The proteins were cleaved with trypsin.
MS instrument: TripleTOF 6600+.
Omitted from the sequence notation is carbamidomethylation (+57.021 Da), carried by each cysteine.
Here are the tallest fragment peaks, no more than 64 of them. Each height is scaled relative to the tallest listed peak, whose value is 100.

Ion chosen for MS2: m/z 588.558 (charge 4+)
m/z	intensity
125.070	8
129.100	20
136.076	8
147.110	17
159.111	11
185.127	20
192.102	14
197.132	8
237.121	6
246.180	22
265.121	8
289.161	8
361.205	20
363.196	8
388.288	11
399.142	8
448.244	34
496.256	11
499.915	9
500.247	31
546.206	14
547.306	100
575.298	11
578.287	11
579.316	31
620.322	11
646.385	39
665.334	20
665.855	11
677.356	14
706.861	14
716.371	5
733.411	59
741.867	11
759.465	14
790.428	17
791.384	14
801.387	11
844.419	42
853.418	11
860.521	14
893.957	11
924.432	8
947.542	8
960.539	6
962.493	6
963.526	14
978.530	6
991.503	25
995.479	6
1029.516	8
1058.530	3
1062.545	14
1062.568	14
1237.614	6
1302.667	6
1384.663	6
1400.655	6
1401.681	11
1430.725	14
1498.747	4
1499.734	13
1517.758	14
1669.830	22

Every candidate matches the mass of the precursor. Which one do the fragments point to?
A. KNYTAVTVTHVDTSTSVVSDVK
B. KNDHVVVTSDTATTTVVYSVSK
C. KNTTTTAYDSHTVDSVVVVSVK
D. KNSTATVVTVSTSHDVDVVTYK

A. b and y ions matched: 14 for A, 2 for B, 2 for C and 1 for D.

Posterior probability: 0.99
Interpreted peaks: 129.10 = y1-H2O, 136.08 = imm(Y), 147.11 = y1, 246.18 = y2, 361.21 = y3, 448.24 = y4, 547.31 = y5, 578.29 = b5, 646.39 = y6, 665.33 = b12++, 677.36 = b6, 706.86 = b13-H2O++, 716.37 = y7-NH3, 733.41 = y7, 801.39 = b15-NH3++, 844.42 = b16-H2O++, 853.42 = b16++, 893.96 = b17-H2O++, 978.53 = b9, 1430.73 = b13, 1499.73 = b14-H2O, 1517.76 = b14